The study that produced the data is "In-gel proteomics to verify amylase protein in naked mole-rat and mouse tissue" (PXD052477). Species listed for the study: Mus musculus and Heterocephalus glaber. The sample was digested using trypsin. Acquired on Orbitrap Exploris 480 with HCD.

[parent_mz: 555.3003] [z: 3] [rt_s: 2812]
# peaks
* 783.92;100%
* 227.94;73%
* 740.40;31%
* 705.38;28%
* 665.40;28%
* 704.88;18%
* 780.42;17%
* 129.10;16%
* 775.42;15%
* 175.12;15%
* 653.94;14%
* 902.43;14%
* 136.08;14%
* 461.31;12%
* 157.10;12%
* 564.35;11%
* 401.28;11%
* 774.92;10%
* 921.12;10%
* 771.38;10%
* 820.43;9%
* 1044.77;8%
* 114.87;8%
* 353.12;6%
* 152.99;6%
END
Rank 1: PSAPRDFIDTYLLR
Match probability: 0.99
PTMs: none
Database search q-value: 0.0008
Neutral mass: 1662.879 Da
Cleavage: one end was not made by the enzyme
Order taken from the database: P4-F7
Matched peaks: 783.92 y13++, 740.40 y12++, 705.38 y11++ iso1, 665.40 y5+, 704.88 y11++, 780.42 y6+, 775.42 y13-NH3++, 175.12 y1+, 136.08 Imm-Y, 157.10 a2+, 564.35 y4+, 401.28 y3+, 774.92 y13-H2O++, 771.38 b7+